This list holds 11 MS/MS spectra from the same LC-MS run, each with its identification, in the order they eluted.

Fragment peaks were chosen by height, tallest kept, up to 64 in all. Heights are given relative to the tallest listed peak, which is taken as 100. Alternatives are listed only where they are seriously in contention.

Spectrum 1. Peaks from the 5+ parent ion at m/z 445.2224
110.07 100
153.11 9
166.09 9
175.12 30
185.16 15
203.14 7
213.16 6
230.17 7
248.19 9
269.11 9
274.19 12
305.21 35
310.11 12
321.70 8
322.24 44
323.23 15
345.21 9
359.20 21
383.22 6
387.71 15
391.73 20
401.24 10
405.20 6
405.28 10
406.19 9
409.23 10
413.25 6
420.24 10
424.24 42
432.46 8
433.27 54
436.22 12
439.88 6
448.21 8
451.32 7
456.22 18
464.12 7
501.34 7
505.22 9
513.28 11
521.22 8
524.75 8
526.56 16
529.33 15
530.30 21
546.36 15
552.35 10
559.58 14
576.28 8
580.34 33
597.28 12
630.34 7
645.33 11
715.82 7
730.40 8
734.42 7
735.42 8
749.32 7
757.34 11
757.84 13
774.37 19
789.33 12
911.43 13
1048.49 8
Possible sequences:
1) [TMTpro]-QLVM[Oxidation]NHMHHEDQQVR (85%)
2) [TMTpro]-QLVMNHM[Oxidation]HHEDQQVR (10%)
Mods: a TMTpro tag on the N-terminus and oxidation on M4 | Species: Homo sapiens
Peak assignments, assuming the first: 110.07 [imm H]; 175.12 [y1+]; 185.16 [int LV-CO]; 213.16 [int LV]; 269.11 [int HM]; 274.19 [y2+]; 305.21 [whole tag]; 405.28 [a1+]; 433.27 [b1+]; 456.22 [y7++]; 513.28 [y4-NH3+]; 524.75 [y8++]; 526.56 [y12+++]; 529.33 [b2-NH3+]; 530.30 [y4+]; 546.36 [b2+]; 559.58 [y13+++]; 597.28 [y14+++]; 645.33 [y5+]; 715.82 [y11++]; 757.34 [y6-NH3+]; 774.37 [y6+]; 789.33 [y12++]; 911.43 [y7+]; 1048.49 [y8+]

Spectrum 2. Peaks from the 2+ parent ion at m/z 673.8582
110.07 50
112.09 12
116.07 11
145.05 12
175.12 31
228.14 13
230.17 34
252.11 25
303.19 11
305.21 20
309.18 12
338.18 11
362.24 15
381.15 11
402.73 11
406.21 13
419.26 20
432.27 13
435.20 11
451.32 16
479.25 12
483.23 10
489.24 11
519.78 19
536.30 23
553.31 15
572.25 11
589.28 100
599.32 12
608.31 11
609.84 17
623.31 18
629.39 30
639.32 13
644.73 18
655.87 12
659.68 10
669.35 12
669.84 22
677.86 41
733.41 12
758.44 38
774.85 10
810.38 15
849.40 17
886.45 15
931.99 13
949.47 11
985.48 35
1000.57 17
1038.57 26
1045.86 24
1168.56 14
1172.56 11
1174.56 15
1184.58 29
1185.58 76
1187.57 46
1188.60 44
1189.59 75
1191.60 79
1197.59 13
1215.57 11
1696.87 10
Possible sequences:
1) [TMTpro]-GGPLEHNYR (99%)
Mods: a TMTpro tag on the N-terminus | Species: Homo sapiens
Peak assignments: 110.07 [imm H]; 112.09 [imm R-NH3]; 175.12 [y1+]; 305.21 [whole tag]; 338.18 [y2+]; 362.24 [b1+]; 381.15 [int EHN]; 419.26 [b2+]; 435.20 [y3-NH3+]; 572.25 [y4-NH3+]; 589.28 [y4+]; 629.39 [b4+]; 758.44 [b5+]; 985.48 [y8+]

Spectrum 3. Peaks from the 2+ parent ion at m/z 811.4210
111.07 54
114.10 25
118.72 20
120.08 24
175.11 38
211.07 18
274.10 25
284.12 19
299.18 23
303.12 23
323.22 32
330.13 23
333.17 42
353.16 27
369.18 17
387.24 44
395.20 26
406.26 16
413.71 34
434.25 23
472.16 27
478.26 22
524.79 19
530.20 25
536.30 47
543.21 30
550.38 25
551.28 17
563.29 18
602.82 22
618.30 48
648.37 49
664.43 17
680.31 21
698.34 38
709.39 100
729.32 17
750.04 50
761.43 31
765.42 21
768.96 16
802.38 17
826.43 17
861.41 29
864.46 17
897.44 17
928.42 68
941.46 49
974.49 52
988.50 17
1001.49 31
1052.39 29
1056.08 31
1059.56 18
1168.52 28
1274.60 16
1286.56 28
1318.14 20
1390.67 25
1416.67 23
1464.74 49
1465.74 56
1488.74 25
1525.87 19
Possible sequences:
1) [TMTpro]-EVDLYTGYTTR (90%)
Mods: a TMTpro tag on the N-terminus | Species: Homo sapiens
Peak assignments: 406.26 [a1+]; 434.25 [b1+]; 698.34 [y6+]; 761.43 [b4+]; 861.41 [y7+]; 974.49 [y8+]

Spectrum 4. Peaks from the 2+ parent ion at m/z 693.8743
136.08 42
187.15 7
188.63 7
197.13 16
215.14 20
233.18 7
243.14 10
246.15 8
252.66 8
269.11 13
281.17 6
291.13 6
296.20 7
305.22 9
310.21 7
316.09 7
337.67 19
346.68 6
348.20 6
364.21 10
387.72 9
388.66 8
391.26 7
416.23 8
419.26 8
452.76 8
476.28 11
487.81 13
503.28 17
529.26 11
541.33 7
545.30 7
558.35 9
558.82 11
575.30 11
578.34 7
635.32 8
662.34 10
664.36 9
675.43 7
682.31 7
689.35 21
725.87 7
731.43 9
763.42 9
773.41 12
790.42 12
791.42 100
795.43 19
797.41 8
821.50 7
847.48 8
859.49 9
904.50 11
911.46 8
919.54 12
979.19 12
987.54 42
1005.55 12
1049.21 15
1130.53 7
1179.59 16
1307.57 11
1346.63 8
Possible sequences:
1) [TMTpro]-GGGSEVITIYS (99%)
Mods: a TMTpro tag on the N-terminus | Species: Homo sapiens
Peak assignments: 136.08 [imm Y]; 269.11 [y2+]; 391.26 [a2+]; 419.26 [b2+]; 476.28 [b3+]; 545.30 [b4-H2O+]; 763.42 [a6+]; 773.41 [b6-H2O+]; 791.42 [b6+]; 904.50 [b7+]; 911.46 [y8+]; 987.54 [b8-H2O+]; 1005.55 [b8+]

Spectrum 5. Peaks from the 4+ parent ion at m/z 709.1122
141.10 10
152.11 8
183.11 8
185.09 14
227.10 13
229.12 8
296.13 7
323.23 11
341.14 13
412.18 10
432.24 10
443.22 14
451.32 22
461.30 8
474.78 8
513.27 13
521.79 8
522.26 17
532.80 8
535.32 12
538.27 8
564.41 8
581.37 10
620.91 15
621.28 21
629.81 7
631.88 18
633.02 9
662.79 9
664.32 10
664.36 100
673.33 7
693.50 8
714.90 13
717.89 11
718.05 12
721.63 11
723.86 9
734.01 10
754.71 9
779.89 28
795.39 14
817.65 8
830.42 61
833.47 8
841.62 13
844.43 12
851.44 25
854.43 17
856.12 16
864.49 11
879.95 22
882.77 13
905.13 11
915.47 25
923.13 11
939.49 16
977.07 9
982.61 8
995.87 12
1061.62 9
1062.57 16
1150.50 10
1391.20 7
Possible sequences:
1) [TMTpro]-MVEPENAVTITPLRPEDDYSPR (90%)
Mods: a TMTpro tag on the N-terminus | Species: Homo sapiens
Peak assignments: 341.14 [int PEN]; 412.18 [int PENA]; 522.26 [y4+]; 535.32 [b2+]; 664.32 [y11-NH3++]; 664.36 [b3+]; 779.89 [y13++]; 830.42 [y14++]; 879.95 [y15++]; 915.47 [y16++]

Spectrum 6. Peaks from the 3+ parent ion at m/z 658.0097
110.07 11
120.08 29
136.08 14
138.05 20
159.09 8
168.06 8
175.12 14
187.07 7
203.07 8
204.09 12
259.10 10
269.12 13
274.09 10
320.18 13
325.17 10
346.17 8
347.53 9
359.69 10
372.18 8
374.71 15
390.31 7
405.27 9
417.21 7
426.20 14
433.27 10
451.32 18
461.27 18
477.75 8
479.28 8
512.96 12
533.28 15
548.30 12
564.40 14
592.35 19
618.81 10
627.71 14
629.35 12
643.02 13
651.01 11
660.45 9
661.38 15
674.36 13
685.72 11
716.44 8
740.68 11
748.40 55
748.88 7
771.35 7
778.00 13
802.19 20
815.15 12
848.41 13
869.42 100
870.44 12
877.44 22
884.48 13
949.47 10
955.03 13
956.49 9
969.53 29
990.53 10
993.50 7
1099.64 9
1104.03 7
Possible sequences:
1) [TMTpro]-SSSTSDILEPFTVER (90%)
Mods: a TMTpro tag on the N-terminus | Species: Homo sapiens
Peak assignments: 120.08 [imm F]; 175.12 [y1+]; 346.17 [int PFT]; 374.71 [y6++]; 461.27 [b2-H2O+]; 479.28 [b2+]; 548.30 [b3-H2O+]; 748.40 [y6+]; 869.42 [b6+]; 877.44 [y7+]; 990.53 [y8+]

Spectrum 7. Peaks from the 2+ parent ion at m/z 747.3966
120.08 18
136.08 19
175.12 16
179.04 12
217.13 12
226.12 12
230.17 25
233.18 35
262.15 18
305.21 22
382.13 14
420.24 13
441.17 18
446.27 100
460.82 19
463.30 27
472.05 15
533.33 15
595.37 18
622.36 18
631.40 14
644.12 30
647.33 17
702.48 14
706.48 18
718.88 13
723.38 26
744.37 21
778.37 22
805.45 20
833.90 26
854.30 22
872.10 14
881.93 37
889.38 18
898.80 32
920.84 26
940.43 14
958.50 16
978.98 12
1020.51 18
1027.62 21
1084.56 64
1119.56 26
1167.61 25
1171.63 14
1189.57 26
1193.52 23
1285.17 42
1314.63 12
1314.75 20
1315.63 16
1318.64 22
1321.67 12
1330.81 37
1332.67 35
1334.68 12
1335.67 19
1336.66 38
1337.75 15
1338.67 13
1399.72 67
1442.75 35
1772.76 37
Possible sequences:
1) [TMTpro]-WAEELDALSR (90%)
Mods: a TMTpro tag on the N-terminus | Species: Homo sapiens
Peak assignments: 175.12 [y1+]; 262.15 [y2+]; 305.21 [whole tag]; 446.27 [y4+]; 463.30 [a1+]; 1119.56 [b7+]

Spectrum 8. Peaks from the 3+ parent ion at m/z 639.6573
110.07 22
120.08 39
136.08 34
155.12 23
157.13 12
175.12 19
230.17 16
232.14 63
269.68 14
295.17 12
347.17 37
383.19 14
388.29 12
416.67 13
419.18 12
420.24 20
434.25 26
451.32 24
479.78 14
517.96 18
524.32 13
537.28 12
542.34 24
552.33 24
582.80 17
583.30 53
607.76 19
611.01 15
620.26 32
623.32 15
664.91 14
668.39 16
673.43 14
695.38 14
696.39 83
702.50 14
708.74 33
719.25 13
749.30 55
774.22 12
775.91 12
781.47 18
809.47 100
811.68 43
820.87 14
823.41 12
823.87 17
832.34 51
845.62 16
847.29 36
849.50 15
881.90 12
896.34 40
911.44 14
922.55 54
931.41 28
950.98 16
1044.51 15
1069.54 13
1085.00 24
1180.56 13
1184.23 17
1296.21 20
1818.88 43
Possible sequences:
1) [TMTpro]-DYLLLVM[Oxidation]EGTDDGR (99%)
Mods: a TMTpro tag on the N-terminus and oxidation on M7 | Species: Homo sapiens
Peak assignments: 136.08 [imm Y]; 175.12 [y1+]; 232.14 [y2+]; 347.17 [y3+]; 420.24 [b1+]; 583.30 [b2+]; 620.26 [y6+]; 668.39 [a3+]; 696.39 [b3+]; 749.30 [y7+]; 781.47 [a4+]; 809.47 [b4+]; 832.34 [y8-CH4SO+]; 896.34 [y8+]; 922.55 [b5+]

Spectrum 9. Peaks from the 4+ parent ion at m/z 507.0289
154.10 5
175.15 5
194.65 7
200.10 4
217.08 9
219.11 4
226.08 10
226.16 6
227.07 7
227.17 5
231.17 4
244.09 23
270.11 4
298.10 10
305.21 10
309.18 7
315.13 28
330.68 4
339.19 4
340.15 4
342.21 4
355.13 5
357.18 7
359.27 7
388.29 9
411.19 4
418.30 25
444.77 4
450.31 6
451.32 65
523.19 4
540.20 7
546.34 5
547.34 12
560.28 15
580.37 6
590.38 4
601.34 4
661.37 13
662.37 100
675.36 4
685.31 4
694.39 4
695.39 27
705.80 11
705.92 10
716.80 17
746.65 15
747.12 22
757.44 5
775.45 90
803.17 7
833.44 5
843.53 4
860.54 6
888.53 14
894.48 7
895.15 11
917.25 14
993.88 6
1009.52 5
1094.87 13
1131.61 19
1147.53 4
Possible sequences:
1) [TMTpro]-LEDLLQDAQDEK[TMTpro] (99%)
Mods: a TMTpro tag on the N-terminus and a TMTpro tag on K12 | Species: Homo sapiens
Peak assignments: 200.10 [int AQ]; 226.16 [y1++]; 227.17 [int LL]; 244.09 [int QD]; 305.21 [whole tag]; 315.13 [int QDA]; 339.19 [y3-H2O++]; 357.18 [int LQD]; 418.30 [b1+]; 451.32 [y1+]; 547.34 [b2+]; 560.28 [y7-H2O++]; 580.37 [y2+]; 662.37 [b3+]; 695.39 [y3+]; 757.44 [b4-H2O+]; 775.45 [b4+]; 860.54 [a5+]; 888.53 [b5+]; 894.48 [y5+]; 1009.52 [y6+]; 1131.61 [b7+]

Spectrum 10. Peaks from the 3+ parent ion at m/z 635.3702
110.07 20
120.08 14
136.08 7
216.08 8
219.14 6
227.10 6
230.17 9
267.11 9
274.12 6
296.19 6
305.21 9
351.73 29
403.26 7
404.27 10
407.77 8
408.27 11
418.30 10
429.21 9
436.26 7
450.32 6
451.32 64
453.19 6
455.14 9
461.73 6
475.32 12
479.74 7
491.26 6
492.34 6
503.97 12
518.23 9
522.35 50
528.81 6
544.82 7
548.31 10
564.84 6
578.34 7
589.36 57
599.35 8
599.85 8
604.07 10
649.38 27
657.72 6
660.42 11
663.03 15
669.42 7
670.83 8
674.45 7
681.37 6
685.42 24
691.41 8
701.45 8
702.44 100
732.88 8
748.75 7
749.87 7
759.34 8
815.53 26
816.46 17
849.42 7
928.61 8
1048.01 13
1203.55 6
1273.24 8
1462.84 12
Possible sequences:
1) [TMTpro]-VANLLLC[Carbamidomethyl]MYAK[TMTpro] (99%)
Mods: a TMTpro tag on the N-terminus, carbamidomethylation on C7 and a TMTpro tag on K11 | Species: Homo sapiens
Peak assignments: 136.08 [imm Y]; 305.21 [whole tag]; 451.32 [y1+]; 475.32 [b2+]; 522.35 [y2+]; 589.36 [b3+]; 674.45 [a4+]; 685.42 [y3+]; 702.44 [b4+]; 815.53 [b5+]; 816.46 [y4+]; 928.61 [b6+]

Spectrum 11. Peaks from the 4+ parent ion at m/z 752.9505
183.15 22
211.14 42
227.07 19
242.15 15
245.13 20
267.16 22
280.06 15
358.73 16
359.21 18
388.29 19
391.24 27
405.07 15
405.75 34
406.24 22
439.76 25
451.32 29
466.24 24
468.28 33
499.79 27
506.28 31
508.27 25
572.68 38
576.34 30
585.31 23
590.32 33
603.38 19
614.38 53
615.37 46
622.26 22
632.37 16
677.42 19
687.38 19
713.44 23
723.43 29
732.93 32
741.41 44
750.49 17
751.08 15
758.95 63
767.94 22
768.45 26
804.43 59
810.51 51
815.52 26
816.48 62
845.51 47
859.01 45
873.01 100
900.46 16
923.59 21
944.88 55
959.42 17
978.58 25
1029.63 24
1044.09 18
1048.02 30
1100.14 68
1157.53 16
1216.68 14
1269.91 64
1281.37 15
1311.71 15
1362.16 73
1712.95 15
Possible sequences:
1) [TMTpro]-ANLLEIAPHLSAPLPIMLPVYK[TMTpro] (99%)
Mods: a TMTpro tag on the N-terminus and a TMTpro tag on K22 | Species: Homo sapiens
Peak assignments: 405.75 [y4++]; 451.32 [y1+]; 506.28 [int PHLSA]; 603.38 [b3+]; 614.38 [y2+]; 632.37 [b9++]; 713.44 [y3+]; 723.43 [b11-H2O++]; 758.95 [b12-H2O++]; 767.94 [b12++]; 768.45 [b12++ 13C]; 810.51 [y4+]; 816.48 [b13++]; 845.51 [b5+]; 873.01 [b14++]; 923.59 [y5+]; 1029.63 [b7+]; 1100.14 [b18++]

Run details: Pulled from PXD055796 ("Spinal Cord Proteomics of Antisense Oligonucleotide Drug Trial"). The sample was sourced from Homo sapiens. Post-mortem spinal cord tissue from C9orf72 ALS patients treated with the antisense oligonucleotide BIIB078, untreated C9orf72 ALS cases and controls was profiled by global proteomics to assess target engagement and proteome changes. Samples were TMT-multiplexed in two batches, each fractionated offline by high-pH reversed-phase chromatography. The peptides result from digestion with trypsin. Spectra from Orbitrap Astral, fragmentation method HCD.